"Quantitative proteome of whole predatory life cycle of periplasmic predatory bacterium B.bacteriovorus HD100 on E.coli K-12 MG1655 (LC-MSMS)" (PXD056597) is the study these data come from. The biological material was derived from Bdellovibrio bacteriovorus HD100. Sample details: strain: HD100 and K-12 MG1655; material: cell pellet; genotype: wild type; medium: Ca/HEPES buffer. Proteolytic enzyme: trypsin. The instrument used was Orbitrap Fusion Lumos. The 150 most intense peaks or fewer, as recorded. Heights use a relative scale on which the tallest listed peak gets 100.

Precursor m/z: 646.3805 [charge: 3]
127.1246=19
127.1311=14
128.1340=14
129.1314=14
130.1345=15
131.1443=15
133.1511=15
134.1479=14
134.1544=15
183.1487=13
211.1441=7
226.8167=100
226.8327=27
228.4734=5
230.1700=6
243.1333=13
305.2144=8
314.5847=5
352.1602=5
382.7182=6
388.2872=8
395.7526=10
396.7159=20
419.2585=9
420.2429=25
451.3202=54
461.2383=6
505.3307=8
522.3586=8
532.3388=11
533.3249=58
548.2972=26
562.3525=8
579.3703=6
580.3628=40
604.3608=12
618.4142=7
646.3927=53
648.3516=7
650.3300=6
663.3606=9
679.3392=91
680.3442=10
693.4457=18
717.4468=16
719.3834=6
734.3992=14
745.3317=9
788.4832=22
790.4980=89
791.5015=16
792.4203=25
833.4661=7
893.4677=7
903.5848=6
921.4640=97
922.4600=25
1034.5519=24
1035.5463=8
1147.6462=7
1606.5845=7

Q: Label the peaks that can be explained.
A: 451.32 = y1 +K(+304.21), 580.36 = y2 +E, 693.45 = y3 +L, 790.50 = y4 +P, 395.75 = y4^2, 903.58 = y5 +L, 420.24 = b1 +(+304.21)-D, 548.30 = b2 +Q, 679.34 = b3 +M, 792.42 = b4 +I, 921.46 = b5 +E, 1034.55 = b6 +I, 1147.65 = b7 +L, 562.35 = y2-H2O, 893.47 = a5, 183.15 = LP-CO internal, 211.14 = LP internal, 243.13 = IE internal, 305.21 = tag ion, 127.12 = tag reporter, 127.13 = tag reporter, 128.13 = tag reporter, 129.13 = tag reporter, 130.13 = tag reporter, 131.14 = tag reporter, 133.15 = tag reporter, 134.15 = tag reporter, 134.15 = tag reporter, 680.34 = b3 iso1, 791.50 = y4 iso1, 922.46 = b5 iso1, 1035.55 = b6 iso1

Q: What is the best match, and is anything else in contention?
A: (+304.21)-DQMIEILPLEK(+304.21)
Probability: 99%

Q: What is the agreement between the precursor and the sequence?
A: Expected m/z 646.3806; deviation -0.2 ppm.